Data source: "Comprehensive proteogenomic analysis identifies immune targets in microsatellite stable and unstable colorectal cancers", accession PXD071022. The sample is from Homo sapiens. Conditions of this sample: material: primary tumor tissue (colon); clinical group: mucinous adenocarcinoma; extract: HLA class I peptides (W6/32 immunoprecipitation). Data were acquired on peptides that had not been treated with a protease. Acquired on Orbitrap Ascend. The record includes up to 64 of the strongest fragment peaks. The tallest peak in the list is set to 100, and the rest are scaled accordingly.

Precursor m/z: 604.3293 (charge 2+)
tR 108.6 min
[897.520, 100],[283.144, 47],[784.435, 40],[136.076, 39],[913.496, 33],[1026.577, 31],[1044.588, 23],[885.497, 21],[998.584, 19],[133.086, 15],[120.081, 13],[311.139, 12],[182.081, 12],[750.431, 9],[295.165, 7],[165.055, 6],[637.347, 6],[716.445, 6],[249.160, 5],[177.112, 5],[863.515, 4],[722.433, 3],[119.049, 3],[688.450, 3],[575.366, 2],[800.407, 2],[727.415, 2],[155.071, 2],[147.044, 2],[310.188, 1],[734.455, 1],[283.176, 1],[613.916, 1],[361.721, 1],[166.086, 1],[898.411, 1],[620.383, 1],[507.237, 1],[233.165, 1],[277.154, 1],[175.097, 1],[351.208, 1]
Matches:
1. YFIGRIYLY | secure
Precursor error: +0.3 ppm
Share of listed intensity explained: 86%
Precursor neutral mass: 1206.644 Da
Order not fixed by the main ion series: none
Fragment annotation:
120.081 Imm-F
136.076 Imm-Y
182.081 y(1)
277.154 y(2)-18
283.144 a(2)
295.165 y(2)
311.139 b(2)
637.347 b(5)
722.433 a(6)
727.415 y(5)
750.431 b(6)
784.435 y(6)
885.497 a(7)
897.520 y(7)
913.496 b(7)
998.584 a(8)
1026.577 b(8)
1044.588 y(8)